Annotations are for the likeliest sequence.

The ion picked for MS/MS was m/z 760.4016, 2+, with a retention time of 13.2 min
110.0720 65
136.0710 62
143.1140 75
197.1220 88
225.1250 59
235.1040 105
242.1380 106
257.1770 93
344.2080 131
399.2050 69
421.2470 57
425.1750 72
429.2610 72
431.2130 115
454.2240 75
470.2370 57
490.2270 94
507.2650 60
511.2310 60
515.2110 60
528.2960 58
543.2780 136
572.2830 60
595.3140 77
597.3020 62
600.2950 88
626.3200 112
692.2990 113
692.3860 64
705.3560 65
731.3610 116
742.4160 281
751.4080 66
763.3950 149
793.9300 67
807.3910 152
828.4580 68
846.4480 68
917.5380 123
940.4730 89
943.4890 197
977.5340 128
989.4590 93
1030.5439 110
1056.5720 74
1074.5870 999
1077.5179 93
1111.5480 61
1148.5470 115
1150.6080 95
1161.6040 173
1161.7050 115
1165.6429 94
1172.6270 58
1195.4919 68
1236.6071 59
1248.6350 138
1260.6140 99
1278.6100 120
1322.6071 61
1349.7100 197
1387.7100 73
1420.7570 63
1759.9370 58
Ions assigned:
| m/z | ion |
|---|---|
| 1074.59 | y10 |
| 1349.71 | y13 |
| 1161.60 | y11 |
| 763.40 | y7 |
| 1248.64 | y12 |
| 543.28 | b6 |
| 977.53 | y9 |
| 626.32 | b7-H2O |
| 143.11 | a2 |
| 1056.57 | y10-H2O |
| 828.46 | b9 |
| 751.41 | precursor-H2O 2+ |
| 1420.76 | y14 |
| 572.28 | y11-H2O 2+ |
| 1172.63 | b12 |
Top candidate: VATSSPTLARTSTDL
Match confidence: 0.99
Molecular formula: C63H110N18O25
Calculated mass: 1518.7890 Da
Precursor error: -0.2 ppm
Intensity explained: 36%
Bonds covered: 9 of 14
Protein's organism: Homo sapiens
Neutral mass: 1518.789 Da

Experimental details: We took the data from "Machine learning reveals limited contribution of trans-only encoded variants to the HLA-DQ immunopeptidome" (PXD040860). Organism: Homo sapiens. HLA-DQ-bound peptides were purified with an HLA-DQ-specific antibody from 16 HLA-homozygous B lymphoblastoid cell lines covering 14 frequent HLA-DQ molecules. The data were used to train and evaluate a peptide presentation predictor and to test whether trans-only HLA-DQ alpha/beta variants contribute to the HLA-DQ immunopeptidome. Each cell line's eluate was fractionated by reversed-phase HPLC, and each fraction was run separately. Digestion: none; peptides measured without protease treatment. Acquisition instrument: TripleTOF 5600.